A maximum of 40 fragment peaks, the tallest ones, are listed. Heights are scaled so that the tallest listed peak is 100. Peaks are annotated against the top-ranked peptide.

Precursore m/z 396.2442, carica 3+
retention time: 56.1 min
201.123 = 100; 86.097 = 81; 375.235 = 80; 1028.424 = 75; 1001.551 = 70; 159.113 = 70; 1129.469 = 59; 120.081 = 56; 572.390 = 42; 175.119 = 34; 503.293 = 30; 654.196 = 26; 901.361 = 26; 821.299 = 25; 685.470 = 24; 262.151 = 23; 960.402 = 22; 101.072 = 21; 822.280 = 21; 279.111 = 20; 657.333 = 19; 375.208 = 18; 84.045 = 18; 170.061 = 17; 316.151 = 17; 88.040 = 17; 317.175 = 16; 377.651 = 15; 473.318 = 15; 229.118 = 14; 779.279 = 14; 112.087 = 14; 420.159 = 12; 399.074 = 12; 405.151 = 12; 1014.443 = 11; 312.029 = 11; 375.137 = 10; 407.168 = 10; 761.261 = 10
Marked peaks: y1 +R at 175.119; y4 +VAK at 473.318; y5 +V at 572.390; y6 +I at 685.470; a2 at 159.113; int SDI at 316.151; immonium L/I at 86.097; immonium D at 88.040; immonium R-NH3 at 112.087
Potential peptides:
1) SVSDIIVVAKR | 90%
Mods: none
Calculated monoisotopic mass: 1185.7081 Da
Bonds covered: 4 of 10
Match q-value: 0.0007
Residues whose order the peaks leave open: S1-I5, V8-K10

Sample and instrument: The sample is from Homo sapiens. Recorded for this sample: extract: MHC class I immunoprecipitated peptides. No protease was used to prepare these peptides. The instrument was orbitrap.